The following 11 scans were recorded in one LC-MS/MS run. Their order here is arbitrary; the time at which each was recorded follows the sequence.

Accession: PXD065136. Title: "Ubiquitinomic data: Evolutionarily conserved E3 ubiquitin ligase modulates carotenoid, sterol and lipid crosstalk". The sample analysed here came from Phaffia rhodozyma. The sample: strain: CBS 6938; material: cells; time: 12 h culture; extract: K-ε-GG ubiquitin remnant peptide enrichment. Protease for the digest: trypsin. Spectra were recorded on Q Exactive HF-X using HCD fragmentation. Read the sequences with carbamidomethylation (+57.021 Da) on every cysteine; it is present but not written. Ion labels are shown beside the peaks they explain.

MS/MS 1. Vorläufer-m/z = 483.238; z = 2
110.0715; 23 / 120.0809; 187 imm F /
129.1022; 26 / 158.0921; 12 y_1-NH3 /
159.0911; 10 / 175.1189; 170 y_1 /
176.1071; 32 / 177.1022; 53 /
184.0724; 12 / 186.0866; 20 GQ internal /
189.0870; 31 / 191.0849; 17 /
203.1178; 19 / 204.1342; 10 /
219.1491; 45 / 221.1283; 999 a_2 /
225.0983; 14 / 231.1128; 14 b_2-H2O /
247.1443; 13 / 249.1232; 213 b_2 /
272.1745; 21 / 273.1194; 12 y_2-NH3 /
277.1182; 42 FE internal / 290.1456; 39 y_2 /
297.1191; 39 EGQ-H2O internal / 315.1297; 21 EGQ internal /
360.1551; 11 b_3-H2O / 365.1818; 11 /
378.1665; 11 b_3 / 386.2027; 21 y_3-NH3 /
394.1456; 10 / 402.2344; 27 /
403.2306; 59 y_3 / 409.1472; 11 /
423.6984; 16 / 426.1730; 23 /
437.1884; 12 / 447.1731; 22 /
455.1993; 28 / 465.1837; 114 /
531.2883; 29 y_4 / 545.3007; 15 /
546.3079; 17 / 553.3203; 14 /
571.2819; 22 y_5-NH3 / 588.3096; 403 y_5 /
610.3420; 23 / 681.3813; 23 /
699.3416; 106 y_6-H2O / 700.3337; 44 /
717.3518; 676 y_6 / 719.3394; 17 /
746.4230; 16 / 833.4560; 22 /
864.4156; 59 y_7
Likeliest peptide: TFEGQLDR
Confidence in the match: 99%
RT (min): 33.1

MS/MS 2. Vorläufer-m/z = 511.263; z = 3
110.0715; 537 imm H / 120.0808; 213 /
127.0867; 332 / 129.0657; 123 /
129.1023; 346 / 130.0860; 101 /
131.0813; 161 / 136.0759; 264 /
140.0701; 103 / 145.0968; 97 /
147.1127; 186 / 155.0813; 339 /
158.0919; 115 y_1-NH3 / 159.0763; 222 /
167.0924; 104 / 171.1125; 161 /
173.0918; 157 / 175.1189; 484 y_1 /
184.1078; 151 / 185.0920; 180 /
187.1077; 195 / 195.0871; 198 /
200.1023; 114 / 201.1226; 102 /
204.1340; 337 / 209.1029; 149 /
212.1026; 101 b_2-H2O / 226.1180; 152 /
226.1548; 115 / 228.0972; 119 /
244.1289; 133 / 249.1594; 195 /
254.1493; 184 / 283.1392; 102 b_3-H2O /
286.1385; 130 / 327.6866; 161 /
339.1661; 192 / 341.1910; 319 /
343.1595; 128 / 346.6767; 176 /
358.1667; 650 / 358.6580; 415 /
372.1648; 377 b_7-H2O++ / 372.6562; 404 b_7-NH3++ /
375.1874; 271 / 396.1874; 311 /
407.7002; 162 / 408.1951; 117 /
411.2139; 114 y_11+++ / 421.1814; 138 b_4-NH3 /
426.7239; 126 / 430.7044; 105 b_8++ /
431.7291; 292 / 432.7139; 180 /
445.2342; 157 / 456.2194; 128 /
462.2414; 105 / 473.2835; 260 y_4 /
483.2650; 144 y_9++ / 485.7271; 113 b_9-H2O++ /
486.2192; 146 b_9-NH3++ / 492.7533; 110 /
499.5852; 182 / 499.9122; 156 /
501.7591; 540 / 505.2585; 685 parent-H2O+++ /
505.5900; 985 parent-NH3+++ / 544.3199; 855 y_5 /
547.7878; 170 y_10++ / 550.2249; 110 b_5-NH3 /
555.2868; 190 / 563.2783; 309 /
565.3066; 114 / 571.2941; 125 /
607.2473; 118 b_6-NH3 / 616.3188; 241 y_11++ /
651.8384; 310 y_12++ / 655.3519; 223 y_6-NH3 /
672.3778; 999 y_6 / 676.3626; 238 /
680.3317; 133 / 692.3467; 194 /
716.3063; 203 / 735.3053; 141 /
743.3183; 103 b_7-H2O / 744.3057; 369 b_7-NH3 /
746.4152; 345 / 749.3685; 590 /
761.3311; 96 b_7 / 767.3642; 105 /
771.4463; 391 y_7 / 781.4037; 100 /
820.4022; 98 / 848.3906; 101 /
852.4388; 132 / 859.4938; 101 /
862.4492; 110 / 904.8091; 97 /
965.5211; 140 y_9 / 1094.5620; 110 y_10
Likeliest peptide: QTAHEGHVQANALR
Confidence in the match: 99%
RT (min): 12.3

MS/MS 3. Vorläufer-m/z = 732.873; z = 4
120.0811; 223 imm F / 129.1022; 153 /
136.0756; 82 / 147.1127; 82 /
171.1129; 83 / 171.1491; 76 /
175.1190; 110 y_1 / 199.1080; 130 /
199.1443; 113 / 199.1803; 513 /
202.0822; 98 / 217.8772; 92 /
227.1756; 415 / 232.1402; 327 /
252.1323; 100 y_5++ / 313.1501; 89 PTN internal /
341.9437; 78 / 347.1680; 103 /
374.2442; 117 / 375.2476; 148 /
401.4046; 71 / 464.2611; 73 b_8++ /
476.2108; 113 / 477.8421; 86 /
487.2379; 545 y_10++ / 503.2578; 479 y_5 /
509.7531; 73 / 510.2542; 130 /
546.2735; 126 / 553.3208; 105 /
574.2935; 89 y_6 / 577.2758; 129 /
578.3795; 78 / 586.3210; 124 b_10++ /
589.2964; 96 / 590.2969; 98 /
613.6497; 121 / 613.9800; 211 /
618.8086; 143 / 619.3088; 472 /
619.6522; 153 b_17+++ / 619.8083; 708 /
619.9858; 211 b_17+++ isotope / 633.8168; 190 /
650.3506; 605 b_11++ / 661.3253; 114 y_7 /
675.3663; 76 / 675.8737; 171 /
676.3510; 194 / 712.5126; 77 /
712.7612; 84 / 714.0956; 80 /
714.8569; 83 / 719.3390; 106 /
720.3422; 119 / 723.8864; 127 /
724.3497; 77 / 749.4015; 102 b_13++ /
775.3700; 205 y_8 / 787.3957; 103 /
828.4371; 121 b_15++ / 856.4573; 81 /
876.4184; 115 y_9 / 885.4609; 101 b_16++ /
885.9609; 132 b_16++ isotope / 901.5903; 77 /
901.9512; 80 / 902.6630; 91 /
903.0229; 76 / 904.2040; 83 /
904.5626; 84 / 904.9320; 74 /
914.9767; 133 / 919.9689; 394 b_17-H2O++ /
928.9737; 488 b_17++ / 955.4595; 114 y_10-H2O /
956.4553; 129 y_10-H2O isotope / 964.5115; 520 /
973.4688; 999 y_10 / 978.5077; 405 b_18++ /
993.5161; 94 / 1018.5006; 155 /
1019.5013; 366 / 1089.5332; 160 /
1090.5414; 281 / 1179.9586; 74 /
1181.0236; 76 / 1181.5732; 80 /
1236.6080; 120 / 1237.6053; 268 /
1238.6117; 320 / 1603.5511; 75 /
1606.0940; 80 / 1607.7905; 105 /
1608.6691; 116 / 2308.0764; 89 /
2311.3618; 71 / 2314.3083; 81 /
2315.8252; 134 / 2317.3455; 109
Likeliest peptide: RRPAFPTTPFQPTSANSVPTNSAPSGSR
Confidence in the match: 99%
RT (min): 61.8

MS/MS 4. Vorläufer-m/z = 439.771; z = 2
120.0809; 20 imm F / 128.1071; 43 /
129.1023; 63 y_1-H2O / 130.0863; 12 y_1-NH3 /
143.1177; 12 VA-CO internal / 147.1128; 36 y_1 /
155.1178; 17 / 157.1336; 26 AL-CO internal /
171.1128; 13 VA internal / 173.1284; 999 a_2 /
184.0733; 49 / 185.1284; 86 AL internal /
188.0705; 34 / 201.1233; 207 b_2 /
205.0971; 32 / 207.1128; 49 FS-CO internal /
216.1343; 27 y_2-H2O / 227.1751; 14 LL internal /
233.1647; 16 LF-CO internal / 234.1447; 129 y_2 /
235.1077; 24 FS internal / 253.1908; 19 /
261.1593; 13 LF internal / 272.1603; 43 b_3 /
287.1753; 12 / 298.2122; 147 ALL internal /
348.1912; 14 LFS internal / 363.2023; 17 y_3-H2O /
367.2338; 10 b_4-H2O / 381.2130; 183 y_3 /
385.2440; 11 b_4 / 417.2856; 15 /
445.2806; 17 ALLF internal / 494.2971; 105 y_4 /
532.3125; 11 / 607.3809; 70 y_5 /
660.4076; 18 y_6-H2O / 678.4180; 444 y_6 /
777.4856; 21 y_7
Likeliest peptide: TVALLFSK
Confidence in the match: 99%
RT (min): 69.4

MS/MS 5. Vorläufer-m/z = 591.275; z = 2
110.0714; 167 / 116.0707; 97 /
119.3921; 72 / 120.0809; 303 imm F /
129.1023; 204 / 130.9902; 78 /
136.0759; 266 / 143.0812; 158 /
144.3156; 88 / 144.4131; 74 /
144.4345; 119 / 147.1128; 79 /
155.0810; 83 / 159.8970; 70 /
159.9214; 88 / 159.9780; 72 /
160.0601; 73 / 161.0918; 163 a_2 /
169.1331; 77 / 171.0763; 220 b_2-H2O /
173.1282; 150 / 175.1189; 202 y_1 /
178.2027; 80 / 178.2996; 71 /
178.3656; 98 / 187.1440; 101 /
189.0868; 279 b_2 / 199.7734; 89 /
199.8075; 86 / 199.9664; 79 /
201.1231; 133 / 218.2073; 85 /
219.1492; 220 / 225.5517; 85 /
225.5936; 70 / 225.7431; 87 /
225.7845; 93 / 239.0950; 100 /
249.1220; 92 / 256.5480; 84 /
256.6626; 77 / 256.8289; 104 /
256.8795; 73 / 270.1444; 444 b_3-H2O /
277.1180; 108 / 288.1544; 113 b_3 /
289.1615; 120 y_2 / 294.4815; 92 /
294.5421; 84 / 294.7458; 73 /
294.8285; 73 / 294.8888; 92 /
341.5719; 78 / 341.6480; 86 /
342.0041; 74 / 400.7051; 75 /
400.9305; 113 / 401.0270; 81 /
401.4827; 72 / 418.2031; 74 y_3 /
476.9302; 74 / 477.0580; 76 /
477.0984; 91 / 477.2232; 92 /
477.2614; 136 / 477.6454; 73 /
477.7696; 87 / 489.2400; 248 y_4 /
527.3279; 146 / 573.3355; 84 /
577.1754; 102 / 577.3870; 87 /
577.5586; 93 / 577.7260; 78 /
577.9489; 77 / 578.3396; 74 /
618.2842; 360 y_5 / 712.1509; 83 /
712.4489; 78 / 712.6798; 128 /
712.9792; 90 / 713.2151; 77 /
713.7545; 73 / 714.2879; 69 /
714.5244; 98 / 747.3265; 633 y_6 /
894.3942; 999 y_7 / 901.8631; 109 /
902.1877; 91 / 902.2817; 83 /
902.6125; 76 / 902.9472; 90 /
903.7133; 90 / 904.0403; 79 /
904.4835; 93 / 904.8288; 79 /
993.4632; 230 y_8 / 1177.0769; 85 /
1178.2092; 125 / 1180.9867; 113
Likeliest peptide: STVFEEAENR
Confidence in the match: 99%
RT (min): 42.2

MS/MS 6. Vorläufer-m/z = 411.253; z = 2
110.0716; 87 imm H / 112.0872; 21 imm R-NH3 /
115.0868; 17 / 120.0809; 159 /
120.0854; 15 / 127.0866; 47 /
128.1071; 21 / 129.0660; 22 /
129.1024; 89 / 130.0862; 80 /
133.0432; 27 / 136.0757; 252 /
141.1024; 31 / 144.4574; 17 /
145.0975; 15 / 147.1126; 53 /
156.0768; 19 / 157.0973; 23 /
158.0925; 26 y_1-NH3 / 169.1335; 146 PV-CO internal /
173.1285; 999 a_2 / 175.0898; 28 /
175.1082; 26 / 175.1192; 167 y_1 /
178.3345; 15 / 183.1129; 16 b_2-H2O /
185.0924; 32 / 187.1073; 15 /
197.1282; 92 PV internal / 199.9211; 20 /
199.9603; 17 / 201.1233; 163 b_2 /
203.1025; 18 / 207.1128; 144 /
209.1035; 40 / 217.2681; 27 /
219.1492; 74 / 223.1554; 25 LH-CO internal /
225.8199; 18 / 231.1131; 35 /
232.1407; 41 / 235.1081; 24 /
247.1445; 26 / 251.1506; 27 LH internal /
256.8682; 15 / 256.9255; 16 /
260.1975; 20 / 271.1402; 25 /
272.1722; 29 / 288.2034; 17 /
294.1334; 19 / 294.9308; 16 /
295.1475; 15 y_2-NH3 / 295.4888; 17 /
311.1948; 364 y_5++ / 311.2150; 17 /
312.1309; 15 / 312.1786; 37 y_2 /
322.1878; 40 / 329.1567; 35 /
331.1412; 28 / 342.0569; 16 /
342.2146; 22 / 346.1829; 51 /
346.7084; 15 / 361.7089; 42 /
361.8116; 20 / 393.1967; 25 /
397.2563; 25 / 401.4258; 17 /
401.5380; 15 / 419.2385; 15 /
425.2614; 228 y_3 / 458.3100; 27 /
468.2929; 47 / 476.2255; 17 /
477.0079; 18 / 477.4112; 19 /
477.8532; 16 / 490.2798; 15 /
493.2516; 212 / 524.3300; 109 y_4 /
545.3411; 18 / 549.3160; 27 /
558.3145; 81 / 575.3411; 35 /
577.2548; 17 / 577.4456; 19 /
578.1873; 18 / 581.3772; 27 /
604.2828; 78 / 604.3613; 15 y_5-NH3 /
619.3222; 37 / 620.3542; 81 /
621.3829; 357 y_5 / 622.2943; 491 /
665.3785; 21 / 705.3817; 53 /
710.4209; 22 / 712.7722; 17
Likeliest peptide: SIPVLHR
Confidence in the match: 98%
RT (min): 31.6

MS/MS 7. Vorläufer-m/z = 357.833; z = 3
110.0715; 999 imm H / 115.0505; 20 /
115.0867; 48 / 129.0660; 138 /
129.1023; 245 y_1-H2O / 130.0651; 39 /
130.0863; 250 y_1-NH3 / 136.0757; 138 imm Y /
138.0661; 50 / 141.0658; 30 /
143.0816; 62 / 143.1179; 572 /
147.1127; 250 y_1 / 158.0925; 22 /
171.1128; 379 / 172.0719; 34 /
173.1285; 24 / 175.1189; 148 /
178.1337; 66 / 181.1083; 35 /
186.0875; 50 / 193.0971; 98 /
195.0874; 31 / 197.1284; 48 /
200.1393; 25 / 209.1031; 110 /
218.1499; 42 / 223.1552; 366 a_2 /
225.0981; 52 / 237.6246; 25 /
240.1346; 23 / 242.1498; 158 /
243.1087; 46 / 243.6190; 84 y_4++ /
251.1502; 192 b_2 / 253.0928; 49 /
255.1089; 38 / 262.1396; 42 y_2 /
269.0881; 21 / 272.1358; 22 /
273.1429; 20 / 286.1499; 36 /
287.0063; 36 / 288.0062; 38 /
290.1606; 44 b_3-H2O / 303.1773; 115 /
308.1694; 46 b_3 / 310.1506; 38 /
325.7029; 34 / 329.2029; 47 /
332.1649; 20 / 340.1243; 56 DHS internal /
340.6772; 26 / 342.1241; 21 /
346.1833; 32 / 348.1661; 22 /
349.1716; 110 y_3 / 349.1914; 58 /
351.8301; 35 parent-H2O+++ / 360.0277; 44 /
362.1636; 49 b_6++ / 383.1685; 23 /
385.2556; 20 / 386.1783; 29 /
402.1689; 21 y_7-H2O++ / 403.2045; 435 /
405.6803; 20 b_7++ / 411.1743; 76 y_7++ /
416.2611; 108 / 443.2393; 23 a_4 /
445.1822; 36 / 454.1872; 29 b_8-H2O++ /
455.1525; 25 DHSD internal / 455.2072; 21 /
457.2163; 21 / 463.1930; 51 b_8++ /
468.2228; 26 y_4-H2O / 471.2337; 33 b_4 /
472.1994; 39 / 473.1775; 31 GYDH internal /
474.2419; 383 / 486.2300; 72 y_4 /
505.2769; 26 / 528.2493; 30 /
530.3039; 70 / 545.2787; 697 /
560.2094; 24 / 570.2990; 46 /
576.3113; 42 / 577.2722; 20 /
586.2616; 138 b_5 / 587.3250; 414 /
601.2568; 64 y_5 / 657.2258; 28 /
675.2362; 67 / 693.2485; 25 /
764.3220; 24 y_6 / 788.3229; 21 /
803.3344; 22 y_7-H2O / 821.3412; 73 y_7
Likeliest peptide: HIGYDHSDK
Confidence in the match: 99%
RT (min): 7.8

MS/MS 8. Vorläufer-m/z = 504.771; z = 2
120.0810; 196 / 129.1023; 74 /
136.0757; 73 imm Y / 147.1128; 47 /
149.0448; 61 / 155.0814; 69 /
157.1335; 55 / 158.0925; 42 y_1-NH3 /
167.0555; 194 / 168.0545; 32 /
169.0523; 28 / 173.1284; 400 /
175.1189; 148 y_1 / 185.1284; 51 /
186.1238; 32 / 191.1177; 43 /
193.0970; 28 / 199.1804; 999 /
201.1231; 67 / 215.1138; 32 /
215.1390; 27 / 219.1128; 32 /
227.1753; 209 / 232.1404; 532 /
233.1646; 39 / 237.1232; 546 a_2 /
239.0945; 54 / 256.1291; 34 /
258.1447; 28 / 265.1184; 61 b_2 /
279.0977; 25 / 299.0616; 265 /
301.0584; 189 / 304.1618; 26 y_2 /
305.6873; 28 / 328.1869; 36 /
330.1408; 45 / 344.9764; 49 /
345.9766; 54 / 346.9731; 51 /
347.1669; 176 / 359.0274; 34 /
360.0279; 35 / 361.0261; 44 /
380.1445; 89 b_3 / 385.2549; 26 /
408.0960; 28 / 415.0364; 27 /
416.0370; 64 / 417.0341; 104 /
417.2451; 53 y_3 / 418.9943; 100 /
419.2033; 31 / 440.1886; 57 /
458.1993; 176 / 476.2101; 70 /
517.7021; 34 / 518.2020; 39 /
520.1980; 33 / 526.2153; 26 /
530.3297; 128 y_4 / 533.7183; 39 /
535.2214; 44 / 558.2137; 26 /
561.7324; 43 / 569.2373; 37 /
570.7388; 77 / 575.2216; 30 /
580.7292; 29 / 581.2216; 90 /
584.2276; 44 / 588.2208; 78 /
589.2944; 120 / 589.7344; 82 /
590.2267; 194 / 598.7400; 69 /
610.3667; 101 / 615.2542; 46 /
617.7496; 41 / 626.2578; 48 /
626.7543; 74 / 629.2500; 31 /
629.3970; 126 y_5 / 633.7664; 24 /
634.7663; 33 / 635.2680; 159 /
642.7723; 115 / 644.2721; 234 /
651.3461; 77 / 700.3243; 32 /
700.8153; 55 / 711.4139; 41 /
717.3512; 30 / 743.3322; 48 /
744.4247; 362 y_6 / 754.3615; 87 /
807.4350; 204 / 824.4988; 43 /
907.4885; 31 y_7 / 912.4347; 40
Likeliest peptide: TYDVLIER
Confidence in the match: 99%
RT (min): 57.1

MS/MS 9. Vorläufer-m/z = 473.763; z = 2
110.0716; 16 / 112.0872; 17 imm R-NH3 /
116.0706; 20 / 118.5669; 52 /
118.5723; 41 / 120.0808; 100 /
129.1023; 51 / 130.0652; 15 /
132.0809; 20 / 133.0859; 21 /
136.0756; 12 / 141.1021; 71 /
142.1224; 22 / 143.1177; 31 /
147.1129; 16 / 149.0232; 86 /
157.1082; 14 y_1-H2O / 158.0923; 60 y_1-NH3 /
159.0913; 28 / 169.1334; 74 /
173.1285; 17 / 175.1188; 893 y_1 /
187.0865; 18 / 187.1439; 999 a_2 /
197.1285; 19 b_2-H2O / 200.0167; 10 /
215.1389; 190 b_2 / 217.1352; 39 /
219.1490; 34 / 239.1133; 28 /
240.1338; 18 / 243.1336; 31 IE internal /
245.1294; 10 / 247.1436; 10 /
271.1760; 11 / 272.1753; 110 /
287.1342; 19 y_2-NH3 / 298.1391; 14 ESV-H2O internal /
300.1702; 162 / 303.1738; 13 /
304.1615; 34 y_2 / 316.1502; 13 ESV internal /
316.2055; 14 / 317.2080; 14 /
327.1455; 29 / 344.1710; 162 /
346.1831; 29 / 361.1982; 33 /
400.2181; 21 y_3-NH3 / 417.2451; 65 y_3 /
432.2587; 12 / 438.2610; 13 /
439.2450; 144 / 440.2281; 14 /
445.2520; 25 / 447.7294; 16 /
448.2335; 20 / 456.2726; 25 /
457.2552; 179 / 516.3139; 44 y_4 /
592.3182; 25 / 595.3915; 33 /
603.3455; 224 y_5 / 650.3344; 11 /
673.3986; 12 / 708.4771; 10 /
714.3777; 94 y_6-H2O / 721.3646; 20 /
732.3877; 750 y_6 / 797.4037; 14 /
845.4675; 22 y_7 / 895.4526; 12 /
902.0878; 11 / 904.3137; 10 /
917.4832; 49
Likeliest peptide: TIESVLER
Confidence in the match: 99%
Further peaks fit a co-eluting peptide: FVEKPVEFVGNR, 3+, precursor 474.26. Ions: b_2 247.1436, y_3 346.1831, y_4 445.2520, y_5 592.3182, y_6 721.3646, y_8 917.4832
RT (min): 52.8

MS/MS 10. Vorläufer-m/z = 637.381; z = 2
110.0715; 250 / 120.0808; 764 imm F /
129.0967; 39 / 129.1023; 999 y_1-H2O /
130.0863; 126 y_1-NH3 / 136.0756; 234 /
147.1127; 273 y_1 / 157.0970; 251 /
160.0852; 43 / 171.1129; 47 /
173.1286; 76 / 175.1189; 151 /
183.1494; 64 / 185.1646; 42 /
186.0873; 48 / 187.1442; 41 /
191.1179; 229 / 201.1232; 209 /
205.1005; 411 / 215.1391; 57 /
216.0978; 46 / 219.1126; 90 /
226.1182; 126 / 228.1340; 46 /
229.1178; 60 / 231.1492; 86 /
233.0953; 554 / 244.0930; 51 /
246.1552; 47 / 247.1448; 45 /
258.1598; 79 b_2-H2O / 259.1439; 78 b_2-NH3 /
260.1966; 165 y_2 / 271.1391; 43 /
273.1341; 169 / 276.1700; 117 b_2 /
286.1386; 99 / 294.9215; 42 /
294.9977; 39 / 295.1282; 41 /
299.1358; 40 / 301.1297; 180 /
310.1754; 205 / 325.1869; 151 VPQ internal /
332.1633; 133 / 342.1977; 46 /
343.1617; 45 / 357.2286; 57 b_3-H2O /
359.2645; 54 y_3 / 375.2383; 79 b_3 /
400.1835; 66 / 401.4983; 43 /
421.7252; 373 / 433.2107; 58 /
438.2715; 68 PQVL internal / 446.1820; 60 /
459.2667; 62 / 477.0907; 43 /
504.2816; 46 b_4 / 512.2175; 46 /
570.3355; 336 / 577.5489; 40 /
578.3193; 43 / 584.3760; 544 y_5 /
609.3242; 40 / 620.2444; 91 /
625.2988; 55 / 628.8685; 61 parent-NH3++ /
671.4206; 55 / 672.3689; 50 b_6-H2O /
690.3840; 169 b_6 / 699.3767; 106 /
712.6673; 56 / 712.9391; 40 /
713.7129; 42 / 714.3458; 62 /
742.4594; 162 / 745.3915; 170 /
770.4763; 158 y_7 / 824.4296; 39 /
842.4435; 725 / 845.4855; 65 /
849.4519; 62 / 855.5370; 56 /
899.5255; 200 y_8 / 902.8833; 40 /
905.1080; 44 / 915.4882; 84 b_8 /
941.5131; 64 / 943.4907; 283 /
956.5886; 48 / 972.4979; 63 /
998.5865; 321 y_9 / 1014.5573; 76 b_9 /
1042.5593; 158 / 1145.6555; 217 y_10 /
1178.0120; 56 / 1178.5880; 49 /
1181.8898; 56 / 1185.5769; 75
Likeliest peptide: KFVESVPQVLK
Confidence in the match: 99%
Further peaks fit a co-eluting peptide: TMVTPPEGMIAK, 2+, precursor 637.83. Ions: b_2 233.0953, b_3 332.1633, b_4 433.2107, y_7 745.3915, y_8 842.4435, y_9 943.4907, y_10 1042.5593
RT (min): 59.5

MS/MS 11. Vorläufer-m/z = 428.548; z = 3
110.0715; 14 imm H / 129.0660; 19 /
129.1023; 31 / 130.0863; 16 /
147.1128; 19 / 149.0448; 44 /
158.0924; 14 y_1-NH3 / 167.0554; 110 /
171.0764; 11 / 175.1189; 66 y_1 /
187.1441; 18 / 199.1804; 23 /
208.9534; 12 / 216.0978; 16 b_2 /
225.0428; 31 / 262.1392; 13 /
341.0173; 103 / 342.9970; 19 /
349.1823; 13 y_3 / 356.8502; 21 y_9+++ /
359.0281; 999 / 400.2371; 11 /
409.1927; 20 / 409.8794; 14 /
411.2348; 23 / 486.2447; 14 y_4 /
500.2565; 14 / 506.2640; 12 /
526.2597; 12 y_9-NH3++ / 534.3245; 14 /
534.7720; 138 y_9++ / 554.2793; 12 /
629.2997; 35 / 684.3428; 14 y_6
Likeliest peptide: TNPMRPTHSSR
Confidence in the match: 99%
RT (min): 7.1